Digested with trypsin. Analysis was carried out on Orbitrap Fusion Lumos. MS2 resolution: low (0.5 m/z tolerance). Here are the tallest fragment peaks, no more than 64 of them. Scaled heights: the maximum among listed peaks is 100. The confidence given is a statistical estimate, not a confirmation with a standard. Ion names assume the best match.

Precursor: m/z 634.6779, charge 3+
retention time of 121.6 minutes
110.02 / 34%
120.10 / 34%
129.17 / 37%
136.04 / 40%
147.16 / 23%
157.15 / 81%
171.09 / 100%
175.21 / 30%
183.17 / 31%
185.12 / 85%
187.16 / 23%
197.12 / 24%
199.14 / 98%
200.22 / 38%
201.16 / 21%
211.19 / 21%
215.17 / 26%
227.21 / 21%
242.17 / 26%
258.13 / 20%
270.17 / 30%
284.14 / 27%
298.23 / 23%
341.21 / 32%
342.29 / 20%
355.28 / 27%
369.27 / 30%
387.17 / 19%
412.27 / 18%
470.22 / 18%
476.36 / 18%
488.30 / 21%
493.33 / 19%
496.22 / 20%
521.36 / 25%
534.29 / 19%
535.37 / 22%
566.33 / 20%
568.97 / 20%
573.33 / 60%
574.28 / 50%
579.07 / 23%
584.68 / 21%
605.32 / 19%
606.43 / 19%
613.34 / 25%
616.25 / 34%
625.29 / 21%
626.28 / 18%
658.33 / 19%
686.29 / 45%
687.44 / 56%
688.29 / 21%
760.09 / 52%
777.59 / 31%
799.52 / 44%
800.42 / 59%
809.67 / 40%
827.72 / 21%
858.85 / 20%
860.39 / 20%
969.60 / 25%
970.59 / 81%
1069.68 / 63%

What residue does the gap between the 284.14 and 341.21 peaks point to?
Delta = 57.07; match: glycine (G) (residue mass 57.02).

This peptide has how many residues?
Peptide length = 18 residues.

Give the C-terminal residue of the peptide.
Arginine [R].

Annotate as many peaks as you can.
y1 +R: 175.21
y5: 658.33
y7 +SD: 860.39
y11++: 616.25
b2 +IG: 171.09
b3 +L: 284.14
b4 +G: 341.21
b5 +A: 412.27
b16++: 800.42
y1-H2O: 157.15
y6++ or y10+++: 387.17
imm(Y): 136.04

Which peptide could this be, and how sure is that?
1. IGLGAYPAVSLSDARQQR (99%)

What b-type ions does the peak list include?
b2, b3, b4, b5 and b16.

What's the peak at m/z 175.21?
Peak at m/z 175.21, assigned y1: the last residue (R), charge 1+.

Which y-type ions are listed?
y1, y5, y7 and y11.

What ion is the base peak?
The peak at m/z 171.09 comes from b2, that is, the first 2 residues (IG), charge 1+.